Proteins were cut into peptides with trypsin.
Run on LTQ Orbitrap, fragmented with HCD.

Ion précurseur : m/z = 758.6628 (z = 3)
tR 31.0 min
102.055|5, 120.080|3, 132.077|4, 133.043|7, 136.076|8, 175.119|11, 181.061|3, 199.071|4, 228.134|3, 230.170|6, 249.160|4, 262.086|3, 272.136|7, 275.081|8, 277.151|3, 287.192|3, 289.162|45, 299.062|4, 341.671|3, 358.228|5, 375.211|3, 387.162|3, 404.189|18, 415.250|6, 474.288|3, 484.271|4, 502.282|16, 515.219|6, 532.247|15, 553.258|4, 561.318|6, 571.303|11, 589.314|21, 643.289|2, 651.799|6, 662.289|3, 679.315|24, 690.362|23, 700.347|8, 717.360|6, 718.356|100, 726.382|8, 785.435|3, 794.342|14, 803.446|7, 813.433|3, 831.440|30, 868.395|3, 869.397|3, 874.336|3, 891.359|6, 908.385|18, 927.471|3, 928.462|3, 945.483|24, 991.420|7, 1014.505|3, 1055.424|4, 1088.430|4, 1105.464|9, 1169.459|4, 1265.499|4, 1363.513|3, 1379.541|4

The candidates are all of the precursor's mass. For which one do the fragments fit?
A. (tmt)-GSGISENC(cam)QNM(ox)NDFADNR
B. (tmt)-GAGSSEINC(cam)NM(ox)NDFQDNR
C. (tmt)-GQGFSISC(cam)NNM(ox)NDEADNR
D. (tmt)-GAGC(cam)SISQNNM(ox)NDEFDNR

Answer: B
Ion matches (b and y): 4 for A, 17 for B, 5 for C and 6 for D.

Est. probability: 99%
Assigned peaks:
- immonium E, 102.055
- immonium F, 120.080
- immonium C(cam), 133.043
- y1, 175.119
- int. IN, 228.134
- tag ion, 230.170
- int. NM(ox), 262.086
- y2-NH3, 272.136
- int. NC(cam), 275.081
- b1, 287.192
- y2, 289.162
- b2, 358.228
- y3-NH3, 387.162
- y3, 404.189
- b3, 415.250
- a4, 474.288
- b4-H2O, 484.271
- b4, 502.282
- y4-NH3, 515.219
- y4, 532.247
- a5, 561.318
- b5-H2O, 571.303
- b5, 589.314
- y5-NH3, 662.289
- y5, 679.315
- a6, 690.362
- b6-H2O, 700.347
- b6, 718.356
- y6, 794.342
- a7, 803.446
- b7-H2O, 813.433
- b7, 831.440
- y7-NH3, 891.359
- y7, 908.385
- b8-H2O, 927.471
- b8-NH3, 928.462
- b8, 945.483
- y8-CH4SO, 991.420
- y8, 1055.424
- y9-CH4SO, 1105.464
- y9, 1169.459
- y10-CH4SO, 1265.499
- y11-CH4SO, 1379.541